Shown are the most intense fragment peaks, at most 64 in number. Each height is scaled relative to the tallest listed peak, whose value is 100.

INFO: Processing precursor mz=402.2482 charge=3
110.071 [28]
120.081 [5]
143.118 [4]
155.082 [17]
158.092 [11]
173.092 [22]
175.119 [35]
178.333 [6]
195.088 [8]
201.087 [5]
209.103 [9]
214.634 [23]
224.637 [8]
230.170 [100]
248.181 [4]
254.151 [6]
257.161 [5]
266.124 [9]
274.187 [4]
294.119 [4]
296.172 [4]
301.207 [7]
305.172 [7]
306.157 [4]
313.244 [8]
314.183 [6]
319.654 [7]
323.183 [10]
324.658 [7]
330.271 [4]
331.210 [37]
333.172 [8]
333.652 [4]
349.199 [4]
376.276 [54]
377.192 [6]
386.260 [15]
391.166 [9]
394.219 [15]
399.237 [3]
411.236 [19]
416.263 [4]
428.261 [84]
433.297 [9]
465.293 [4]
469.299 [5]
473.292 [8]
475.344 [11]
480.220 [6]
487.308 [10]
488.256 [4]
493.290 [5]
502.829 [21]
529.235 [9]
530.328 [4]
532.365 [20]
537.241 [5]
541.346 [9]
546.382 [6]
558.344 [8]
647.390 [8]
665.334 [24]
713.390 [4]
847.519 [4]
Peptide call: (tmt)-QSIDVGK(tmt)
ID confidence: high, 90%
Molecular formula: C47[13C]8H95N11[15N]2O16; Monoisotopic mass: 1203.7229 Da; Precursor error: -0.1 ppm; Explained intensity: 24%; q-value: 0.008; Precursor neutral mass: 1203.723 Da
Fragment matches:
  230.17 whole tag
  376.28 y1
  433.30 y2
  532.37 y3
  558.34 b3
  647.39 y4

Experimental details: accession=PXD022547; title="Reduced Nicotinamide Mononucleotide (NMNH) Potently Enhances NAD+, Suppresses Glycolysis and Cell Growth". Sampled organism(s): Homo sapiens. Sample conditions: material: cultured cells. Protease: trypsin. Note that the data were acquired on Orbitrap Fusion Lumos with HCD fragmentation.